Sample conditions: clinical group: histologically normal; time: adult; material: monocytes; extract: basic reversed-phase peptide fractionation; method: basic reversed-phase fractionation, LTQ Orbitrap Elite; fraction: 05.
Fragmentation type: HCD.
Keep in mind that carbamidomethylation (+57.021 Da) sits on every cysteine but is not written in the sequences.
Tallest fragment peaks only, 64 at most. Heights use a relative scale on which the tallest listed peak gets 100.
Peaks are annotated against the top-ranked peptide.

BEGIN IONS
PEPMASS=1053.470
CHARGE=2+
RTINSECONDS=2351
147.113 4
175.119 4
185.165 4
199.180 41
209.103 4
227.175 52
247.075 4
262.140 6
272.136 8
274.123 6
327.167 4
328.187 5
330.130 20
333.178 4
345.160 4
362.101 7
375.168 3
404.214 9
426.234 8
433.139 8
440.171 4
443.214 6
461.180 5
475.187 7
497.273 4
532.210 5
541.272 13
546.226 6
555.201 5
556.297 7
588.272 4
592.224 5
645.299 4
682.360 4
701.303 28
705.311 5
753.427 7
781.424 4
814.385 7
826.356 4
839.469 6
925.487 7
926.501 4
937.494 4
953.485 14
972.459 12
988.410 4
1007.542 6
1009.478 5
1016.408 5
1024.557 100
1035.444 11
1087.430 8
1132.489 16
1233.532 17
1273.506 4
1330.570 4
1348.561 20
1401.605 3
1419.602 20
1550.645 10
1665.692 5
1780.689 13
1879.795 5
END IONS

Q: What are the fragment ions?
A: y1+ 147.113, y2+ 262.140, y3+ 333.178, y4+ 404.214, y5+ 541.272, y6+ 701.303, y7+ 814.385, y9+ 972.459, y10+ 1132.489, y11+ 1233.532, y12+ 1348.561, y13+ 1419.602, y14+ 1550.645, y16+ 1780.689, b2+ 227.175, b5+ 556.297, y13-H2O+ 1401.605, y18-NH3++ 988.410, a2+ 199.180, internal HA 209.103, internal DM 247.075, internal IC 274.123, internal LVD 328.187, internal VDD 330.130, internal DDM 362.101, internal TIC 375.168, internal DDMA 433.139, internal CHAA 440.171, internal LVDD 443.214

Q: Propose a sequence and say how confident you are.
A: ILVDDMADTCGTICHAADK, very strong

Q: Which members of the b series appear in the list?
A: b2 and b5.

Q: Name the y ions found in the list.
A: y1, y2, y3, y4, y5, y6, y7, y9, y10, y11, y12, y13, y14 and y16.

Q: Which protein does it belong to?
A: Ribose-phosphate pyrophosphokinase 1 (PRPS1, P60891), residues 217 to 235 (other genes whose proteins hold it: 1).